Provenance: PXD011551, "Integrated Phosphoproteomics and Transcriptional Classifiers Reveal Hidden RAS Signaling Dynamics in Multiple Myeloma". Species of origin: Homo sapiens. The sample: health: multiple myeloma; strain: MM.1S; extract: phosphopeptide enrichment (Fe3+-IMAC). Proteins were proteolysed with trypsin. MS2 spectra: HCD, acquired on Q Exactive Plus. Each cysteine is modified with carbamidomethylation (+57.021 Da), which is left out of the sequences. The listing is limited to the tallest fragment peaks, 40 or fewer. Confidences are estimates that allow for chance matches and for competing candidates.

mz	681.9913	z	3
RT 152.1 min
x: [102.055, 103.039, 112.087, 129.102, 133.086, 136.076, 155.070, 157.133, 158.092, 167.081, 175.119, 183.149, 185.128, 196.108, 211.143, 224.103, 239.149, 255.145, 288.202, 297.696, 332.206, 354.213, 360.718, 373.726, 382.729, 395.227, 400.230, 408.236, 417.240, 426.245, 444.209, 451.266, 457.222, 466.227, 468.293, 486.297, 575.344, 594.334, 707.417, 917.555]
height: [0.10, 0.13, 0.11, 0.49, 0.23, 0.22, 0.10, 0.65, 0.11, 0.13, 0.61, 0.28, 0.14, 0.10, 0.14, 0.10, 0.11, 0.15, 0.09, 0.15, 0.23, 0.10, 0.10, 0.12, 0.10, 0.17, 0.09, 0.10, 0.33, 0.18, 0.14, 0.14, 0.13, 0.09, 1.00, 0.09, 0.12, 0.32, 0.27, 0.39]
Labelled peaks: 112.087 (R-NH3 immonium); 157.133 (a2); 158.092 (y1-NH3); 175.119 (y1); 183.149 (int. LP-CO); 185.128 (b2); 211.143 (int. LP); 297.696 (b5^2); 332.206 (b6-H3PO4^2); 354.213 (y3-NH3); 382.729 (b7-H3PO4^2); 451.266 (y4-NH3); 466.227 (b8-H3PO4^2); 468.293 (y4); 594.334 (y6-H3PO4); 707.417 (y7-H3PO4); 917.555 (y9-H3PO4)
Leading candidate: ALPRRS(ph)TS(ph)PIIGS(ph)PPVR (70%) / ALPRRST(ph)S(ph)PIIGS(ph)PPVR (10%)
Neutral mass: 2042.952 Da